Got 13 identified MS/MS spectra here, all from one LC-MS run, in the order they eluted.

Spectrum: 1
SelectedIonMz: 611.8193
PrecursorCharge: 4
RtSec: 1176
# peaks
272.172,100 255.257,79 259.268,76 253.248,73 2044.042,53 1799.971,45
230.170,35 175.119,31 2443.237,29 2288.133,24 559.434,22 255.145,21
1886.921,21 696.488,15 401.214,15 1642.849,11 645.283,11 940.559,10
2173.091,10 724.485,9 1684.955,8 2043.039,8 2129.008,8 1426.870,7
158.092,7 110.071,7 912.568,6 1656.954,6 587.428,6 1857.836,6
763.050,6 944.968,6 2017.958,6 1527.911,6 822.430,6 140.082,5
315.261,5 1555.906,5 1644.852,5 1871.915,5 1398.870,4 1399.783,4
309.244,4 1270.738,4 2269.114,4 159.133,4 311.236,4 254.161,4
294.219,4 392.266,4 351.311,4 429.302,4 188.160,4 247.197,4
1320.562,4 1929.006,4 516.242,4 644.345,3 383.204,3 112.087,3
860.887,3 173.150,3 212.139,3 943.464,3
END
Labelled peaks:
* 175.119 = y1 +R
* 272.172 = y2 +P
* 401.214 = y3 +E
* 516.242 = y4 +D
* 645.283 = y5 +E
* 860.887 = y12²⁺
* 1857.836 = y13 +H
* 587.428 = b1 +[TMT6plex]-K[TMT6plex]
* 294.219 = b1²⁺
* 724.485 = b2 +H
* 940.559 = b4 +SE
* 1426.870 = b6 +K[TMT6plex]E
* 1555.906 = b7 +E
* 1684.955 = b8 +E
* 1799.971 = b9 +D
* 1929.006 = b10 +E
* 2044.042 = b11 +D
* 2173.091 = b12 +E
* 158.092 = y1-NH3
* 254.161 = y2-H2O
* 255.145 = y2-NH3
* 383.204 = y3-H2O
* 559.434 = a1
* 696.488 = a2
* 912.568 = a4
* 1398.870 = a6
* 1527.911 = a7
* 1656.954 = a8
* 110.071 = immonium H
* 112.087 = immonium R-NH3
* 230.170 = intact tag
Interpretation: [TMT6plex]-K[TMT6plex]HSEK[TMT6plex]EEEDEDEPR
Assignment confidence: secure
Other candidates: n/a
PTMs: a TMT 6/10/11-plex tag on the N-terminus, a TMT 6/10/11-plex tag on K1 and a TMT 6/10/11-plex tag on K5
Intensity explained: 52%
Cleavages seen: 11 of 13

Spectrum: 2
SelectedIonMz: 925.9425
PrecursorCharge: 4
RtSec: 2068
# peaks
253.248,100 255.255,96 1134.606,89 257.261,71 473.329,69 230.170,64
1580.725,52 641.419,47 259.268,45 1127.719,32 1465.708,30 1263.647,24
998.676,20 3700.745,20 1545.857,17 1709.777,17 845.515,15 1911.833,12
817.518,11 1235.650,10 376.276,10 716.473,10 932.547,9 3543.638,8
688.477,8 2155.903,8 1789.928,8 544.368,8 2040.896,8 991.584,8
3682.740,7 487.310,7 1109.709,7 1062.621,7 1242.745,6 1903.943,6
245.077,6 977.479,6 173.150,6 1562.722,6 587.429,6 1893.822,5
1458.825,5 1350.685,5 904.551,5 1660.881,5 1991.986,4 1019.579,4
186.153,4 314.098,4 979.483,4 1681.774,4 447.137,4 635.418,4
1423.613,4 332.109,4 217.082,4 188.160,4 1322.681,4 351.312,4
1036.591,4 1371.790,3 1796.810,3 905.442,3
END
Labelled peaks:
* 376.276 = y1 +K[TMT6plex]
* 473.329 = y2 +P
* 544.368 = y3 +A
* 641.419 = y4 +P
* 998.676 = y5 +K[TMT6plex]
* 1127.719 = y6 +E
* 1242.745 = y7 +D
* 1371.790 = y8 +E
* 1458.825 = y9 +S
* 1545.857 = y10 +S
* 1660.881 = y11 +D
* 1789.928 = y12 +E
* 1991.986 = y14 +SD
* 587.429 = b1 +[TMT6plex]-K[TMT6plex]
* 716.473 = b2 +E
* 845.515 = b3 +E
* 932.547 = b4 +S
* 1019.579 = b5 +S
* 1134.606 = b6 +D
* 1263.647 = b7 +E
* 1350.685 = b8 +S
* 1465.708 = b9 +D
* 1580.725 = b10 +D
* 1709.777 = b11 +E
* 1796.810 = b12 +S
* 1911.833 = b13 +D
* 2040.896 = b14 +E
* 2155.903 = b15 +D
* 1109.709 = y6-H2O
* 1562.722 = b10-H2O
* 1893.822 = b13-H2O
* 688.477 = a2
* 817.518 = a3
* 904.551 = a4
* 991.584 = a5
* 1235.650 = a7
* 1322.681 = a8
* 1681.774 = a11
* 3700.745 = p
* 217.082 = int(ES)
* 245.077 = int(DE)
* 314.098 = int(SDE-H2O)
* 332.109 = int(SDE)
* 447.137 = int(DESD)
* 487.310 = int(EK[TMT6plex])
* 230.170 = intact tag
Interpretation: [TMT6plex]-K[TMT6plex]EESSDESDDESDEDSSEDEK[TMT6plex]PAPK[TMT6plex]
Assignment confidence: secure
Other candidates: n/a
PTMs: a TMT 6/10/11-plex tag on the N-terminus, a TMT 6/10/11-plex tag on K1, a TMT 6/10/11-plex tag on K21 and a TMT 6/10/11-plex tag on K25
Intensity explained: 65%
Cleavages seen: 24 of 24

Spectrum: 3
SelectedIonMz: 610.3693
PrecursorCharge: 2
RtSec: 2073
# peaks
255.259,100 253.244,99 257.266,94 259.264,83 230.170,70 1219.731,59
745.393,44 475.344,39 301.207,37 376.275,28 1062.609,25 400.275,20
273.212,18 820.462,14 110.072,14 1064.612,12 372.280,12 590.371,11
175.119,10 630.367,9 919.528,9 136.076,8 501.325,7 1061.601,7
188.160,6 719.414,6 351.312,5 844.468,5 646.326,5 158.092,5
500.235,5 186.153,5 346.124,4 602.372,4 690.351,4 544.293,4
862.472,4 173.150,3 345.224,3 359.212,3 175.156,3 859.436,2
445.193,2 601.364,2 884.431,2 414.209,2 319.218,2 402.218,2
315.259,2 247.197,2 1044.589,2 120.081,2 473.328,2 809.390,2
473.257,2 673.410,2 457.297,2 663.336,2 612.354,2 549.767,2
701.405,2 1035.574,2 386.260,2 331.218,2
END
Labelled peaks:
* 376.275 = y1 +K[TMT6plex]
* 475.344 = y2 +V
* 590.371 = y3 +D
* 719.414 = y4 +E
* 820.462 = y5 +T
* 919.528 = y6 +V
* 301.207 = b1 +[TMT6plex]-A
* 400.275 = b2 +V
* 501.325 = b3 +T
* 630.367 = b4 +E
* 745.393 = b5 +D
* 844.468 = b6 +V
* 701.405 = y4-H2O
* 402.218 = y5-NH3²⁺
* 612.354 = b4-H2O
* 273.212 = a1
* 372.280 = a2
* 473.328 = a3
* 602.372 = a4
* 601.364 = p-H2O²⁺
* 1219.731 = p
* 346.124 = int(TED)
* 445.193 = int(VTED)
* 230.170 = intact tag
Interpretation: [TMT6plex]-AVTEDVK[TMT6plex]
Assignment confidence: secure
Other candidates: n/a
PTMs: a TMT 6/10/11-plex tag on the N-terminus and a TMT 6/10/11-plex tag on K7
Intensity explained: 43%
Cleavages seen: 6 of 6
Taxon: Pisum sativum

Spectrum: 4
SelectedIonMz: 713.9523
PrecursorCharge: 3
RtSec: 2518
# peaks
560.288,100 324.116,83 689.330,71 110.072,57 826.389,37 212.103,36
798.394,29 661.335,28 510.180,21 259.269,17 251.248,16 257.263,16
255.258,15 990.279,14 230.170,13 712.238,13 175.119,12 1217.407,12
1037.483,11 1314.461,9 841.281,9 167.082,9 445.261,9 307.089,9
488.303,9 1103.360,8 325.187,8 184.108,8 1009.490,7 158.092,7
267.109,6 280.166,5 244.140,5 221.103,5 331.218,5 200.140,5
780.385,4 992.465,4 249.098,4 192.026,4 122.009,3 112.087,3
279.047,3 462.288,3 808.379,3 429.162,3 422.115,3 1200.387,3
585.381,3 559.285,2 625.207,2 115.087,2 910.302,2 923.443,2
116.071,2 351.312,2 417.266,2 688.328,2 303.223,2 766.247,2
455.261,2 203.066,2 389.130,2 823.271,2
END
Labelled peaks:
* 175.119 = y1 +R
* 324.116 = y2 +C[+45.9877]
* 510.180 = y4 +AD
* 625.207 = y5 +D
* 712.238 = y6 +S
* 841.281 = y7 +E
* 990.279 = y8 +C[+45.9877]
* 1103.360 = y9 +L
* 1217.407 = y10 +N
* 1314.461 = y11 +P
* 331.218 = b1 +[+229.1629]-T
* 445.261 = b2 +N
* 560.288 = b3 +D
* 689.330 = b4 +E
* 826.389 = b5 +H
* 923.443 = b6 +P
* 1037.483 = b7 +N
* 158.092 = y1-NH3
* 307.089 = y2-NH3
* 422.115 = y3-NH3
* 823.271 = y7-H2O
* 1200.387 = y10-NH3
* 808.379 = b5-H2O
* 303.223 = a1
* 417.266 = a2
* 661.335 = a4
* 798.394 = a5
* 1009.490 = a7
* 184.108 = int(PN-CO)
* 203.066 = int(SD)
* 212.103 = int(PN)
* 249.098 = int(EH-H2O)
* 267.109 = int(EH)
* 279.047 = int(C[+45.9877]E)
* 325.187 = int(PNL)
* 389.130 = int(SDAD)
* 110.072 = immonium H
* 112.087 = immonium R-NH3
* 230.170 = intact tag
Interpretation: [+229.1629]-TNDEHPNLC[+45.9877]ESDADC[+45.9877]R
Assignment confidence: probable
Other candidates: n/a

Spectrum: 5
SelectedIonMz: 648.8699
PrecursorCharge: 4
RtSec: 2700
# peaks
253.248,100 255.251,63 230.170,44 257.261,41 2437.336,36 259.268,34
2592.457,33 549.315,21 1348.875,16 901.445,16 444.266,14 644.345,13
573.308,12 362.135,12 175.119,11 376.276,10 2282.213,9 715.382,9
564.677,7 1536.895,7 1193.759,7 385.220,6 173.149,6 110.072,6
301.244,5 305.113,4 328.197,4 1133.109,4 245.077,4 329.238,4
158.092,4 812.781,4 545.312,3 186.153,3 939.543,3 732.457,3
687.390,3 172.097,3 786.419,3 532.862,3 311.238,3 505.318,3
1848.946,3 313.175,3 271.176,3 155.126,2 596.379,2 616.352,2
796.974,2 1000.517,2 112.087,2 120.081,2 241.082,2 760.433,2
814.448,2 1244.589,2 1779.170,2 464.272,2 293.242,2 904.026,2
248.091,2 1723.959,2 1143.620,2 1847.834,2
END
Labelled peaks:
* 376.276 = y1 +K[TMT6plex]
* 505.318 = y2 +E
* 1348.875 = y5 +EK[TMT6plex]K[TMT6plex]
* 732.457 = y6²⁺ +D
* 796.974 = y7²⁺ +E
* 564.677 = y8³⁺ +V
* 904.026 = y9²⁺ +D
* 939.543 = y10²⁺ +A
* 329.238 = b1 +[TMT6plex]-V
* 444.266 = b2 +D
* 573.308 = b3 +E
* 644.345 = b4 +A
* 715.382 = b5 +A
* 786.419 = b6 +A
* 901.445 = b7 +D
* 1000.517 = b8 +V
* 1244.589 = b10 +ED
* 301.244 = a1
* 545.312 = a3
* 616.352 = a4
* 687.390 = a5
* 2592.457 = p
* 230.170 = intact tag
Interpretation: [TMT6plex]-VDEAAADVEDEK[TMT6plex]K[TMT6plex]EK[TMT6plex]
Assignment confidence: secure
Other candidates: n/a
PTMs: a TMT 6/10/11-plex tag on the N-terminus, a TMT 6/10/11-plex tag on K12, a TMT 6/10/11-plex tag on K13 and a TMT 6/10/11-plex tag on K15
Intensity explained: 33%
Cleavages seen: 12 of 14
Taxon: Pisum sativum

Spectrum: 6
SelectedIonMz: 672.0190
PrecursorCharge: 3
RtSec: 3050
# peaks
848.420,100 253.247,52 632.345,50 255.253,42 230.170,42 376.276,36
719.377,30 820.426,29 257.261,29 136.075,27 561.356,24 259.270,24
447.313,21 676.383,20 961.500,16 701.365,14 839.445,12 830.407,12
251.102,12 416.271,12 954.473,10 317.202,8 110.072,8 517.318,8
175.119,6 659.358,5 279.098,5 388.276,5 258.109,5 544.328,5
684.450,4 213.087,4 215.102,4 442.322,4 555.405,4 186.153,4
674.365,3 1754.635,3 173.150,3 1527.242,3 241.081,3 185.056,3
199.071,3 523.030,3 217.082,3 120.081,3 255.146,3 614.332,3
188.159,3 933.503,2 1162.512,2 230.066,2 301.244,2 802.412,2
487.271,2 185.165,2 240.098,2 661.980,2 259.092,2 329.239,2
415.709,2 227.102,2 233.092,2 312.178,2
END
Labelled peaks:
* 376.276 = y1 +K[TMT6plex]
* 447.313 = y2 +A
* 561.356 = y3 +N
* 676.383 = y4 +D
* 839.445 = y5 +Y
* 954.473 = y6 +D
* 317.202 = b1 +[TMT6plex]-S
* 416.271 = b2 +V
* 517.318 = b3 +T
* 632.345 = b4 +D
* 719.377 = b5 +S
* 848.420 = b6 +E
* 961.500 = b7 +I
* 544.328 = y3-NH3
* 659.358 = y4-NH3
* 614.332 = b4-H2O
* 701.365 = b5-H2O
* 830.407 = b6-H2O
* 388.276 = a2
* 820.426 = a6
* 933.503 = a7
* 199.071 = int(TD-H2O)
* 215.102 = int(VD)
* 217.082 = int(TD)
* 251.102 = int(DY-CO)
* 279.098 = int(DY)
* 136.075 = immonium Y
* 230.170 = intact tag
Interpretation: [TMT6plex]-SVTDSEIVDYDNAK[TMT6plex]
Assignment confidence: secure
Other candidates: n/a
PTMs: a TMT 6/10/11-plex tag on the N-terminus and a TMT 6/10/11-plex tag on K14
Intensity explained: 68%
Cleavages seen: 13 of 13
Taxon: Pisum sativum

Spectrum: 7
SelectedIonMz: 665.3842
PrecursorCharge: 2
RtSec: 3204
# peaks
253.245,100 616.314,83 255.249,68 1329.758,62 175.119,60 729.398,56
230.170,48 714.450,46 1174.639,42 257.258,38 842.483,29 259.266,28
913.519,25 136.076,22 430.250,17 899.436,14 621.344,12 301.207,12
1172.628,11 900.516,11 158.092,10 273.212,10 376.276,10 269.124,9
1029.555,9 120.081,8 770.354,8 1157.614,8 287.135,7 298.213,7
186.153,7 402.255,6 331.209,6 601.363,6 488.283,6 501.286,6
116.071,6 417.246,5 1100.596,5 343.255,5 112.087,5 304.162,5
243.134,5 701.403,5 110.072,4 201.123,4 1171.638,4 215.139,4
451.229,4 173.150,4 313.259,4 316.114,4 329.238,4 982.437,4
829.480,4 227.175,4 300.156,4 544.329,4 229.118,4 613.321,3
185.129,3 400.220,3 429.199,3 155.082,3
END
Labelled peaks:
* 175.119 = y1 +R
* 304.162 = y2 +E
* 417.246 = y3 +I
* 488.283 = y4 +A
* 601.363 = y5 +L
* 714.450 = y6 +I
* 829.480 = y7 +D
* 900.516 = y8 +A
* 1029.555 = y9 +E
* 301.207 = b1 +[TMT6plex]-A
* 430.250 = b2 +E
* 501.286 = b3 +A
* 616.314 = b4 +D
* 729.398 = b5 +I
* 842.483 = b6 +L
* 913.519 = b7 +A
* 158.092 = y1-NH3
* 287.135 = y2-NH3
* 400.220 = y3-NH3
* 273.212 = a1
* 402.255 = a2
* 701.403 = a5
* 1329.758 = p
* 185.129 = int(LA)
* 201.123 = int(DI-CO)
* 215.139 = int(IE-CO)
* 227.175 = int(IL)
* 229.118 = int(DI)
* 243.134 = int(IE)
* 298.213 = int(ILA)
* 300.156 = int(ADI)
* 316.114 = int(EAD)
* 429.199 = int(EADI)
* 112.087 = immonium R-NH3
* 230.170 = intact tag
Interpretation: [TMT6plex]-AEADILAIER
Assignment confidence: secure
Other candidates: n/a
PTMs: a TMT 6/10/11-plex tag on the N-terminus
Intensity explained: 56%
Cleavages seen: 9 of 9

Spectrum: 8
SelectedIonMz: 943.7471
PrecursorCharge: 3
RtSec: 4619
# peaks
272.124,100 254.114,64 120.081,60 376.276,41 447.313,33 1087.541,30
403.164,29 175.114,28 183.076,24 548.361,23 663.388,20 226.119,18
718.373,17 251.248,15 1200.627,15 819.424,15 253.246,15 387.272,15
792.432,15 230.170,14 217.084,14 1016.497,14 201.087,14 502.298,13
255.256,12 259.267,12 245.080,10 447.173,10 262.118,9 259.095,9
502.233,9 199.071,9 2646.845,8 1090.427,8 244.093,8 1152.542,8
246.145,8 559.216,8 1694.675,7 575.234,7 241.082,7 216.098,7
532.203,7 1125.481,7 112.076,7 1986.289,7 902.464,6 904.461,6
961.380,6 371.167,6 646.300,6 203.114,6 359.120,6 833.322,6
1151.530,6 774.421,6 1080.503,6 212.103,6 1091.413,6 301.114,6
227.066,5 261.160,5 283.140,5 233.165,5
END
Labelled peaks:
* 387.272 = y3 +IVR
* 502.298 = y4 +D
* 718.373 = y6 +TD
* 819.424 = y7 +T
* 1080.503 = y9 +NM[Oxidation]
* 1151.530 = y10 +A
* 201.087 = b2 +[Acetyl]-AS
* 272.124 = b3 +A
* 403.164 = b4 +M
* 502.233 = b5 +V
* 902.464 = y8-CH4SO
* 1016.497 = y9-CH4SO
* 1087.541 = y10-CH4SO
* 1200.627 = y11-CH4SO
* 183.076 = b2-H2O
* 254.114 = b3-H2O
* 301.114 = int(DAN)
* 359.120 = int(DDQ)
* 120.081 = immonium F
* 1152.542 = y10 M+1
Interpretation: [Acetyl]-ASAMVEDANFEDDQLANM[Oxidation]TTDDIVR
Assignment confidence: probable
Other candidates: n/a
PTMs: acetylation on the N-terminus and oxidation on M18
Intensity explained: 49%
Cleavages seen: 10 of 24
Taxon: Pisum sativum

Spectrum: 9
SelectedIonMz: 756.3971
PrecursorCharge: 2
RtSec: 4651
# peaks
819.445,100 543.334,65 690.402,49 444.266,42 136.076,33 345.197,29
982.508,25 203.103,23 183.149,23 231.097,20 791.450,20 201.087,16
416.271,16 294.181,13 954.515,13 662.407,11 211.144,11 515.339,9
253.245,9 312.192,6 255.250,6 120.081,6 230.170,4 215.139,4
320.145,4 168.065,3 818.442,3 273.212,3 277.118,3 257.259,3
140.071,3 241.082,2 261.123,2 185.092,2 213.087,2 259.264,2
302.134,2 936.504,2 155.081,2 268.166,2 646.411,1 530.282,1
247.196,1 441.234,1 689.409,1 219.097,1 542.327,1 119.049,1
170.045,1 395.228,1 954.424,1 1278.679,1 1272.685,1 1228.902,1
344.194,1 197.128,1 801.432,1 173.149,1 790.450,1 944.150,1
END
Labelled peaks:
* 219.097 = y2 +EA
* 320.145 = y3 +T
* 530.282 = y5 +PI
* 345.197 = b1 +[TMT6plex]-D
* 444.266 = b2 +V
* 543.334 = b3 +V
* 690.402 = b4 +F
* 819.445 = b5 +E
* 982.508 = b6 +Y
* 201.087 = y2-H2O
* 302.134 = y3-H2O
* 801.432 = b5-H2O
* 416.271 = a2
* 515.339 = a3
* 662.407 = a4
* 791.450 = a5
* 954.515 = a6
* 183.149 = int(PI-CO)
* 197.128 = int(IT-H2O)
* 203.103 = int(TE-CO)
* 211.144 = int(PI)
* 213.087 = int(TE-H2O)
* 215.139 = int(IT)
* 231.097 = int(TE)
* 261.123 = int(YP)
* 277.118 = int(FE)
* 294.181 = int(PIT-H2O)
* 312.192 = int(PIT)
* 441.234 = int(PITE)
* 120.081 = immonium F
* 136.076 = immonium Y
* 230.170 = intact tag
Interpretation: [TMT6plex]-DVVFEYPITEA
Assignment confidence: secure
Other candidates: n/a
PTMs: a TMT 6/10/11-plex tag on the N-terminus
Intensity explained: 90%
Cleavages seen: 8 of 10

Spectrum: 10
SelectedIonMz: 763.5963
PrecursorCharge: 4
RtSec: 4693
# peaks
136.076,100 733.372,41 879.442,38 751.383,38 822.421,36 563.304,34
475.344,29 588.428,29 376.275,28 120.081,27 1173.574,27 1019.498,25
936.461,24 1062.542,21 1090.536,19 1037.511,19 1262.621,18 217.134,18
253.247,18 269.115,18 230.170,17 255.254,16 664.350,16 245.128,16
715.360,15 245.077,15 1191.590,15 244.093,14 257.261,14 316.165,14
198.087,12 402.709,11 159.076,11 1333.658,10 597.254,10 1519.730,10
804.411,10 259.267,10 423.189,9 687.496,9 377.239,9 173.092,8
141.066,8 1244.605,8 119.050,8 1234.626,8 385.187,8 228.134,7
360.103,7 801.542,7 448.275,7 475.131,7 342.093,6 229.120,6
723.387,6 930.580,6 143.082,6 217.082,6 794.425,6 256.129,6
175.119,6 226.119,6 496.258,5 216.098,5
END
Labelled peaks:
* 269.115 = y2 +YS
* 377.239 = b1 +[TMT6plex]-F
* 448.275 = b2 +A
* 563.304 = b3 +D
* 664.350 = b4 +T
* 751.383 = b5 +S
* 822.421 = b6 +A
* 879.442 = b7 +G
* 936.461 = b8 +G
* 1037.511 = b9 +T
* 733.372 = b5-H2O
* 804.411 = b6-H2O
* 1019.498 = b9-H2O
* 1090.536 = b10-H2O
* 1191.590 = b11-H2O
* 1262.621 = b12-H2O
* 1333.658 = b13-H2O
* 1519.730 = b15-H2O
* 723.387 = a5
* 794.425 = a6
* 141.066 = int(SA-H2O)
* 143.082 = int(AA)
* 159.076 = int(SA)
* 173.092 = int(TA)
* 198.087 = int(SAG-H2O)
* 216.098 = int(SAG)
* 217.082 = int(DT)
* 217.134 = int(PF-CO)
* 229.120 = int(DL)
* 244.093 = int(GAD)
* 245.077 = int(DE)
* 245.128 = int(PF)
* 316.165 = int(PFA)
* 342.093 = int(DED-H2O)
* 360.103 = int(DED)
* 475.131 = int(DEDD)
* 120.081 = immonium F
* 136.076 = immonium Y
* 230.170 = intact tag
Interpretation: [TMT6plex]-FADTSAGGTATAAADPFASAGGADEDDLYS
Assignment confidence: probable
Other candidates: n/a
PTMs: a TMT 6/10/11-plex tag on the N-terminus
Intensity explained: 69%
Cleavages seen: 10 of 29
Taxon: Pisum sativum

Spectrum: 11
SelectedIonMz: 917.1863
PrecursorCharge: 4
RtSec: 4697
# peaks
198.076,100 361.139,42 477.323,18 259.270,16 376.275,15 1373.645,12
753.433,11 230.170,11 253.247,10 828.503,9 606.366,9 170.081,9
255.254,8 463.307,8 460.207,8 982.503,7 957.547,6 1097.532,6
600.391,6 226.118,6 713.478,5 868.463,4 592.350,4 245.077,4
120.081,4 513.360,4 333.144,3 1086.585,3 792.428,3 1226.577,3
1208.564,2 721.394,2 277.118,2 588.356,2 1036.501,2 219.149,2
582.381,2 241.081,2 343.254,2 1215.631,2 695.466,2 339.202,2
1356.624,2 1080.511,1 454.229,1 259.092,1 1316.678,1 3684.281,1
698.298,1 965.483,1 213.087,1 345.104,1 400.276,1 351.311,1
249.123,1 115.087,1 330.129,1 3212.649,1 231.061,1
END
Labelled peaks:
* 376.275 = y1 +K[TMT6plex]
* 463.307 = y2 +S
* 592.350 = y3 +E
* 721.394 = y4 +E
* 792.428 = y5 +A
* 1036.501 = y7 +DE
* 343.254 = b1 +[TMT6plex]-L
* 400.276 = b2 +G
* 513.360 = b3 +L
* 600.391 = b4 +S
* 713.478 = b5 +I
* 828.503 = b6 +D
* 957.547 = b7 +E
* 1086.585 = b8 +E
* 1215.631 = b9 +E
* 1316.678 = b10 +T
* 582.381 = b4-H2O
* 695.466 = b5-H2O
* 230.170 = intact tag
Interpretation: [TMT6plex]-LGLSIDEEETGVDDVDMPQLDEDEAEESK[TMT6plex]
Assignment confidence: secure
Other candidates: n/a
PTMs: a TMT 6/10/11-plex tag on the N-terminus and a TMT 6/10/11-plex tag on K29
Intensity explained: 22%
Cleavages seen: 16 of 28
Taxon: Pisum sativum

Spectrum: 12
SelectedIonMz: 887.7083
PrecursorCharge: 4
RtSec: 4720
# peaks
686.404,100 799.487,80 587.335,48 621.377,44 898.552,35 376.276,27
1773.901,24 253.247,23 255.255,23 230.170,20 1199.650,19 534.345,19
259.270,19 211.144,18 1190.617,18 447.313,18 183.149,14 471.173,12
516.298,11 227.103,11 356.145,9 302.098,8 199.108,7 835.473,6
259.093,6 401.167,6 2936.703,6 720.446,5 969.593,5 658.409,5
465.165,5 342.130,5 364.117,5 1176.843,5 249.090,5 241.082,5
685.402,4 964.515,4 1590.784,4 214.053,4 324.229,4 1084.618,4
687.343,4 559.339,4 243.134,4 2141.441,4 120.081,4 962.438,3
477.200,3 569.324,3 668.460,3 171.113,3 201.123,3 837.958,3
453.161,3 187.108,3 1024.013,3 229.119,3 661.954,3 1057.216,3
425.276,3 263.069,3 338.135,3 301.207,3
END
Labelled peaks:
* 376.276 = y1 +K[TMT6plex]
* 447.313 = y2 +A
* 534.345 = y3 +S
* 621.377 = y4 +S
* 720.446 = y5 +V
* 835.473 = y6 +D
* 964.515 = y7 +E
* 1190.617 = y9 +PE
* 301.207 = b1 +[TMT6plex]-A
* 516.298 = b4 +GAS
* 587.335 = b5 +A
* 686.404 = b6 +V
* 799.487 = b7 +L
* 898.552 = b8 +V
* 969.593 = b9 +A
* 1084.618 = b10 +D
* 1199.650 = b11 +D
* 569.324 = b5-H2O
* 559.339 = a5
* 658.409 = a6
* 171.113 = int(AV)
* 183.149 = int(PL-CO)
* 187.108 = int(VS)
* 199.108 = int(TP)
* 201.123 = int(DI-CO)
* 211.144 = int(PL)
* 227.103 = int(EP)
* 229.119 = int(DI)
* 241.082 = int(EE-H2O)
* 243.134 = int(IE)
* 249.090 = int(TM[Oxidation])
* 259.093 = int(EE)
* 263.069 = int(M[Oxidation]D)
* 302.098 = int(ADD)
* 324.229 = int(PLI)
* 338.135 = int(EEP-H2O)
* 356.145 = int(EEP)
* 364.117 = int(TM[Oxidation]D)
* 401.167 = int(VADD)
* 425.276 = int(PLIT)
* 465.165 = int(TM[Oxidation]DT)
* 471.173 = int(PEED)
* 477.200 = int(ITM[Oxidation]D)
* 230.170 = intact tag
Interpretation: [TMT6plex]-AGASAVLVADDIEEPLITM[Oxidation]DTPEEDVSSAK[TMT6plex]
Assignment confidence: secure
Other candidates: n/a
PTMs: a TMT 6/10/11-plex tag on the N-terminus, oxidation on M19 and a TMT 6/10/11-plex tag on K30
Intensity explained: 81%
Cleavages seen: 17 of 29

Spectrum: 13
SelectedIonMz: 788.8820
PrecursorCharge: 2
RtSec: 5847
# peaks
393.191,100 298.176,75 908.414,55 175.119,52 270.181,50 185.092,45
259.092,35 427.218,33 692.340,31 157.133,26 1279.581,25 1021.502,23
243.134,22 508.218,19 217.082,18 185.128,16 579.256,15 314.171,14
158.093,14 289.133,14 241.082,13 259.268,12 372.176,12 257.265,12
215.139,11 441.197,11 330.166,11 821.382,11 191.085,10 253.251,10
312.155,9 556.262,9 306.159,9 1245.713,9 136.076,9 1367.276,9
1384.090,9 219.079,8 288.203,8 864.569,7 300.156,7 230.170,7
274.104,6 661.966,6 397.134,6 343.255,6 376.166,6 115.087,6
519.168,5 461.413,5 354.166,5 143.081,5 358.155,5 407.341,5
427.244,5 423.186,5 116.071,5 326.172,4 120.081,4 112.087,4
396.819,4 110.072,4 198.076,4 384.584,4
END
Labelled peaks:
* 175.119 = y1 +R
* 306.159 = y2 +M
* 393.191 = y3 +S
* 508.218 = y4 +D
* 579.256 = y5 +A
* 692.340 = y6 +L
* 821.382 = y7 +E
* 908.414 = y8 +S
* 1021.502 = y9 +L
* 1279.581 = y11 +EE
* 185.092 = b2 +[Acetyl]-AA
* 298.176 = b3 +I
* 427.218 = b4 +E
* 556.262 = b5 +E
* 158.093 = y1-NH3
* 289.133 = y2-NH3
* 376.166 = y3-NH3
* 270.181 = a3
* 157.133 = int(AI-CO)
* 185.128 = int(AI)
* 191.085 = int(SM-CO)
* 215.139 = int(IE-CO)
* 217.082 = int(SE)
* 219.079 = int(SM)
* 241.082 = int(EE-H2O)
* 243.134 = int(IE)
* 259.092 = int(EE)
* 274.104 = int(ADS)
* 300.156 = int(LAD)
* 312.155 = int(ELS-H2O)
* 314.171 = int(AIE)
* 330.166 = int(ELS)
* 354.166 = int(IEE-H2O)
* 372.176 = int(IEE)
* 112.087 = immonium R-NH3
Interpretation: [Acetyl]-AAIEELSELADSMR
Assignment confidence: secure
Other candidates: n/a
PTMs: acetylation on the N-terminus
Intensity explained: 81%
Cleavages seen: 12 of 13
Taxon: Pisum sativum

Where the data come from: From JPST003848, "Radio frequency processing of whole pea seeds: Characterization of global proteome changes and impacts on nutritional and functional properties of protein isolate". Sample organism: Lathyrus oleraceus subsp. oleraceus. Sample details: material: seed protein isolate. Proteins were digested with trypsin. Instrument = Q Exactive.